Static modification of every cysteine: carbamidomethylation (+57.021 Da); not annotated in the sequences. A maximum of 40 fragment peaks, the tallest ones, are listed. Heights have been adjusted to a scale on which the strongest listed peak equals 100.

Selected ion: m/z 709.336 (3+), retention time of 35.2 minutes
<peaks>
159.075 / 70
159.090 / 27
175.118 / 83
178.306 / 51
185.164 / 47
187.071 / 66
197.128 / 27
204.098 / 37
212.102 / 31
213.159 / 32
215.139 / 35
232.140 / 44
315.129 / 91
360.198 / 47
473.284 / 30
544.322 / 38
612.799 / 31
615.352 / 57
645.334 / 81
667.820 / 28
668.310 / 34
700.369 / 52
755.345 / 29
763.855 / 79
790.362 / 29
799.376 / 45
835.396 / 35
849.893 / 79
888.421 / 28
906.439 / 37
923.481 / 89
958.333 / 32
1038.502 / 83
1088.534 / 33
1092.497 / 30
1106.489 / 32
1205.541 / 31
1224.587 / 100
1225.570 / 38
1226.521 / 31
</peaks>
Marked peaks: 175.12: y1 | 232.14: y2 | 360.20: y3 | 473.28: y4 | 544.32: y5 | 615.35: y6 | 923.48: y9 | 1038.50: y10 | 1224.59: y11 | 612.80: y11(2+) | 763.86: y14(2+) | 799.38: y15(2+) | 849.89: y16(2+) | 906.44: y17(2+) | 187.07: b2 | 315.13: b3 | 667.82: y12-H2O(2+) | 668.31: y12-NH3(2+) | 755.35: y14-NH3(2+) | 790.36: y15-H2O(2+) | 159.08: a2 | 197.13: IT-H2O internal | 215.14: IT internal | 159.09: imm W
What it could be:
1. DAQITASSQWDGNHAAIQGR: 99%
Monoisotopic mass: 2124.9937 Da
Share of listed intensity explained: 67%
Observed mass: 2124.986 Da
Residues whose order the peaks leave open: D1-A2, S7-Q9, G12-H14

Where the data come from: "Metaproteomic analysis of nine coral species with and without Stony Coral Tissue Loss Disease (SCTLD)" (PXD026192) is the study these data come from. Sample conditions: organism: Dichocoenia stokesii; material: coral nubbin (tissue with skeleton). The enzyme used for digestion was trypsin. For these measurements the instrument was Orbitrap Fusion Lumos.